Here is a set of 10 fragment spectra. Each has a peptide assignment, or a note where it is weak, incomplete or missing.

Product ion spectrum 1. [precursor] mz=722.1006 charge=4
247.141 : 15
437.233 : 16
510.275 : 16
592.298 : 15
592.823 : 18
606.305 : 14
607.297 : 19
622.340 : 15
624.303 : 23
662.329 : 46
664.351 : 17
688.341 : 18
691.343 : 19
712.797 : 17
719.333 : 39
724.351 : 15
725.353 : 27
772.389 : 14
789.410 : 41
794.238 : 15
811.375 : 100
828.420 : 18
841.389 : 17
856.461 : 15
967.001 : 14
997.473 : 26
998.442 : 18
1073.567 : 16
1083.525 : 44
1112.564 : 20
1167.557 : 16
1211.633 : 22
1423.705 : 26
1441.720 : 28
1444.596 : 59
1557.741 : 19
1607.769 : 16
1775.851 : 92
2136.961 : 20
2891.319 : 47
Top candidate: RSQVGYHQVGVETYGGGIWSTWFDR 90%
Modified residues: none; Calculated mass: 2884.3681 Da; Error: +1.8 ppm; Intensity explained: 38%; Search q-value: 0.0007
Fragment matches: 510.275 = b5-H2O; 662.329 = b12-NH3++; 724.351 = y5; 811.375 = y6; 828.420 = b7; 1112.564 = b10; 1167.557 = y9; 1211.633 = b11; 1423.705 = b13-H2O; 1441.720 = b13; 1775.851 = b17

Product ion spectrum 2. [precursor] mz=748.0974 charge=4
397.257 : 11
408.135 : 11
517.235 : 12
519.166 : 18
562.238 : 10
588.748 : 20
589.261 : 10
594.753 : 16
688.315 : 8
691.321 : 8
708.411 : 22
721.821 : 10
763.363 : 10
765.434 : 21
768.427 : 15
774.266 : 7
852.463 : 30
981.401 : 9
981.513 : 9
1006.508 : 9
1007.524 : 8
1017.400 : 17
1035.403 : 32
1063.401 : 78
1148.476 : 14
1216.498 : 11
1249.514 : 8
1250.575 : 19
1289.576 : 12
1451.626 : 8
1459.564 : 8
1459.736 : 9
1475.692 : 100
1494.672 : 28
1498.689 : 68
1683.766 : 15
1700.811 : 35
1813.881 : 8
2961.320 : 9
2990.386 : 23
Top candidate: (-17.03)-QQSNTC(+57.02)HSHLLPQPQEDQHQDTHLK 90%
Modified residues: cyclisation to pyroglutamate on the N-terminus and carbamidomethylation on C6; Calculated mass: 2988.3533 Da; Error: +2.4 ppm; Intensity explained: 44%; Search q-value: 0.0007
Fragment matches: 397.257 = y3; 588.748 = b10++; 1006.508 = y8; 1035.403 = a9; 1063.401 = b9; 1250.575 = y10; 1289.576 = b11; 1475.692 = y12; 1683.766 = y14-NH3; 1700.811 = y14; 1813.881 = y15

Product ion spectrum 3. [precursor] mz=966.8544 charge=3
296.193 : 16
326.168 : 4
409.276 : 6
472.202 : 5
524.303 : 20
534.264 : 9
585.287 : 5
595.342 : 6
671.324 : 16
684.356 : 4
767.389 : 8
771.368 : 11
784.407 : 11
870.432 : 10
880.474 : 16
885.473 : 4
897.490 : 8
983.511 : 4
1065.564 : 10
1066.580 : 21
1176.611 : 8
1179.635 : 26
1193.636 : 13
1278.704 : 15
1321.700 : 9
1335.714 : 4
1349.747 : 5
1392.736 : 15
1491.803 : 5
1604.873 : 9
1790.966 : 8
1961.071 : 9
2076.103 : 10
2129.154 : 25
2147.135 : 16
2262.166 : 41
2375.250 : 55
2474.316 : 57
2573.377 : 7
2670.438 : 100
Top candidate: DIPVVIDADGLWLVAQQPALIHSYHK 99%
Modified residues: none; Calculated mass: 2897.5440 Da; Error: -0.9 ppm; Intensity explained: 74%; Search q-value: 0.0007
Fragment matches: 326.168 = b3; 524.303 = b5; 534.264 = y4; 595.342 = internal-PVVIDA; 671.324 = y5; 767.389 = y6-NH3; 784.407 = y6; 880.474 = y7-NH3; 897.490 = y7; 1176.611 = y10-NH3; 1193.636 = y10; 1321.700 = y11; 1335.714 = y24++; 1392.736 = y12; 1491.803 = y13; 1604.873 = y14; 1790.966 = y15; 1961.071 = y17; 2076.103 = y18; 2147.135 = y19; 2262.166 = y20; 2375.250 = y21; 2474.316 = y22; 2573.377 = y23; 2670.438 = y24

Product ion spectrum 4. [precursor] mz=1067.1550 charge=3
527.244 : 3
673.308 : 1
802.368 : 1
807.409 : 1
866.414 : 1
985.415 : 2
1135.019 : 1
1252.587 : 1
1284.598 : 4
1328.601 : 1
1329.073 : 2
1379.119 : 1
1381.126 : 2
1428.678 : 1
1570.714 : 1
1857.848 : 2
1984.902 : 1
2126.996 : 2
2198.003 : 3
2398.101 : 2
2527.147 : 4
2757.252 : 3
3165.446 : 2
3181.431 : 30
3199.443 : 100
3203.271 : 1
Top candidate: QSQVTEEEAAAAQTEGPSTPSSFPAQEEHR 90%
Modified residues: none; Calculated mass: 3198.4338 Da; Error: +2.9 ppm; Intensity explained: 76%; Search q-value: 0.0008
Fragment matches: 527.244 = b5-NH3; 673.308 = b6; 802.368 = b7; 866.414 = y7; 985.415 = b9-NH3; 1135.019 = y22++; 1284.598 = y11; 1328.601 = y25++; 1379.119 = y26++; 1428.678 = y27++; 1984.902 = y18; 2126.996 = y20; 2198.003 = y21; 2398.101 = y23; 2527.147 = y24; 2757.252 = y26; 3199.443 = precursor

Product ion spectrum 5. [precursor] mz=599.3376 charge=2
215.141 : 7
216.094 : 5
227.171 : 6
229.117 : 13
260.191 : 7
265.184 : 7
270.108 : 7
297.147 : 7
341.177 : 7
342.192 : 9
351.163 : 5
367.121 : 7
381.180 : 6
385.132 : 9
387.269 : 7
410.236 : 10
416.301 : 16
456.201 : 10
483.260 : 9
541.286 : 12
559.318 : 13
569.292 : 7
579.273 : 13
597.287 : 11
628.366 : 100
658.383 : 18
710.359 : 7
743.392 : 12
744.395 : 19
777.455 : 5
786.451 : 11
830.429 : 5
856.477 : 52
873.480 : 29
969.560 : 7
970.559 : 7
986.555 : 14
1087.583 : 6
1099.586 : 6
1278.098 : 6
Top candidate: VEILDPDGVLK 90%
Modified residues: none; Calculated mass: 1196.6653 Da; Error: -3.8 ppm; Intensity explained: 40%; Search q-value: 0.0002
Fragment matches: 229.117 = b2; 270.108 = internal-PDG; 385.132 = internal-DPDG; 628.366 = y6; 743.392 = y7; 856.477 = y8; 969.560 = y9; 970.559 = y9 13C

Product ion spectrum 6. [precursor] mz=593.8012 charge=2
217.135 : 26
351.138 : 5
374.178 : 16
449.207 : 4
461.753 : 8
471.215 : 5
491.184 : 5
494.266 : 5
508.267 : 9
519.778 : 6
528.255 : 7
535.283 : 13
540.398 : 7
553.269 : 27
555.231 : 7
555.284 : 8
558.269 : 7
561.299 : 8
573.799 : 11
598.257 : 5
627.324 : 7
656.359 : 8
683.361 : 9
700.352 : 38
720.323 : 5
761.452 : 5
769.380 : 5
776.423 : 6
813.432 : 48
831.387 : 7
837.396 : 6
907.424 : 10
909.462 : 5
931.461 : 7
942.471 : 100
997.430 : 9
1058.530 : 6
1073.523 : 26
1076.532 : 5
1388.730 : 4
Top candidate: LMELFGYWK 99%
Modified residues: none; Calculated mass: 1185.5893 Da; Error: -1.2 ppm; Intensity explained: 57%; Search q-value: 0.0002
Fragment matches: 217.135 = a2; 374.178 = b3; 528.255 = y8-H2O++; 553.269 = y4; 700.352 = y5; 813.432 = y6; 942.471 = y7; 1073.523 = y8

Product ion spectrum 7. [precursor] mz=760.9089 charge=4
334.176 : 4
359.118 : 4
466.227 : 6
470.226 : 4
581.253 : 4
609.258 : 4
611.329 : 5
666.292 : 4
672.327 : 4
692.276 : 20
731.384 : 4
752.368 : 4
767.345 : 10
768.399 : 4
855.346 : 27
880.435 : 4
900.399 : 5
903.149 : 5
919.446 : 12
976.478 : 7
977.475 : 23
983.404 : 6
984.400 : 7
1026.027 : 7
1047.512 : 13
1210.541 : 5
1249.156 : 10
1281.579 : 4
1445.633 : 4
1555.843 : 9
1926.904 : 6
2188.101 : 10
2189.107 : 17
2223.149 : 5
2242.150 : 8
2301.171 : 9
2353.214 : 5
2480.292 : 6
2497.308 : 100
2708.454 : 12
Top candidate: GYIPIPVIHEQNITRPAAQPSFHQAQK 60%
Fragment matches: 334.176 = b3; 611.329 = y5; 903.149 = y24+++; 1026.027 = y18++; 1249.156 = y22++; 2188.101 = y19; 2189.107 = y19 13C; 2301.171 = y20; 2480.292 = y22-NH3; 2497.308 = y22

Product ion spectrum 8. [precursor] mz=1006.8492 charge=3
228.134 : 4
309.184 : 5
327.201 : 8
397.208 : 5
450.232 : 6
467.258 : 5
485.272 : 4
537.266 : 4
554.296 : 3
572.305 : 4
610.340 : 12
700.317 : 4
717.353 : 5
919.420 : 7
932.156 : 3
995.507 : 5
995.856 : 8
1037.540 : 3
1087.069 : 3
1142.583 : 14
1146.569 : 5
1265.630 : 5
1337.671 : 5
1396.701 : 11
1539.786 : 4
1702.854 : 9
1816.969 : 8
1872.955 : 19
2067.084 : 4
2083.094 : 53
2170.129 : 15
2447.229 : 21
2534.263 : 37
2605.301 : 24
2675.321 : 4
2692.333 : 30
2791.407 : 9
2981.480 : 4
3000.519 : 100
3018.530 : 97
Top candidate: QVVSASYNSPIGLYSTSNIQDALHGQLR 90%
Modified residues: none; Calculated mass: 3017.5207 Da; Error: +1.7 ppm; Intensity explained: 71%; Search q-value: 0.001
Fragment matches: 228.134 = b2; 327.201 = b3; 397.208 = b4-NH3; 467.258 = b5-H2O; 485.272 = b5; 554.296 = b6-H2O; 572.305 = b6; 610.340 = y5; 717.353 = b7-H2O; 919.420 = b9-NH3; 1037.540 = y9; 1142.583 = y21++; 1146.569 = b11; 1337.671 = y25-H2O++; 1539.786 = y14; 1702.854 = y15; 1872.955 = y17; 2083.094 = y19; 2170.129 = y20; 2447.229 = y22; 2534.263 = y23; 2605.301 = y24; 2675.321 = y25-NH3; 2692.333 = y25; 2791.407 = y26; 3018.530 = precursor

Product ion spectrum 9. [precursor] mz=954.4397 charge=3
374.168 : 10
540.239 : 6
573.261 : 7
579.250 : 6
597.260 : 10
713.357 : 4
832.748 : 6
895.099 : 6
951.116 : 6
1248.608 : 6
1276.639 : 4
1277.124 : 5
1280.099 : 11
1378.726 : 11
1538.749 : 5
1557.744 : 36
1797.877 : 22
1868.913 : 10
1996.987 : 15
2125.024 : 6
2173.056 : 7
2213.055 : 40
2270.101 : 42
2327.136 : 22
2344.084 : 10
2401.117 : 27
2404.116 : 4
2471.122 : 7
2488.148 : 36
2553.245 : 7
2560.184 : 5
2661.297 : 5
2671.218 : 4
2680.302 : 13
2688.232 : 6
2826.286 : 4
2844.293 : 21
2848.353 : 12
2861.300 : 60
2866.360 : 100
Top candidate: SSQASGMSEQASATC(+57.02)PPRDPEQVAELK 90%
Modified residues: carbamidomethylation on C15; Calculated mass: 2860.2967 Da; Error: +0.2 ppm; Intensity explained: 42%; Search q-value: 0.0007
Fragment matches: 374.168 = b4; 1280.099 = y24++; 1378.726 = y12; 1538.749 = y13; 1797.877 = y16; 1868.913 = y17; 1996.987 = y18; 2213.055 = y20; 2344.084 = y21; 2401.117 = y22; 2471.122 = y23-NH3; 2488.148 = y23; 2861.300 = precursor

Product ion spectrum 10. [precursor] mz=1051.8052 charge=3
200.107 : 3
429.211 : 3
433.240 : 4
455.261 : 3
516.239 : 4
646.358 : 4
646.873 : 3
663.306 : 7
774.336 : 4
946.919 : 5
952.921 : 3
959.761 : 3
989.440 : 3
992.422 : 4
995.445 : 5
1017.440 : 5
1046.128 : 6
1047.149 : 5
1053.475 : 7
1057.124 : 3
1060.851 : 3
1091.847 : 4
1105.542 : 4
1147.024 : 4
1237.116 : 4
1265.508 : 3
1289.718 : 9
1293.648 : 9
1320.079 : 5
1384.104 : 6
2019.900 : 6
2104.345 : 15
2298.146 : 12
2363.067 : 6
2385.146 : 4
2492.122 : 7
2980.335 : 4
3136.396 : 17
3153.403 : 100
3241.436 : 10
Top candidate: ATSQQFEAEAADEKDAAENEDGNWLQASK 90%
Modified residues: none; Calculated mass: 3152.3807 Da; Error: +4.2 ppm; Intensity explained: 14%; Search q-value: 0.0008
Fragment matches: 433.240 = y4; 516.239 = b5; 663.306 = b6; 774.336 = b7-H2O; 946.919 = b18++; 952.921 = y17++; 992.422 = b9; 1046.128 = precursor-NH3+++; 2019.900 = y18

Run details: The sample derives from Mus musculus. Protein cleavage by trypsin. Spectrometer: timsTOF Pro. These are deconvoluted peaks, so an ion of higher charge, the precursor included, can appear at its 1+ m/z.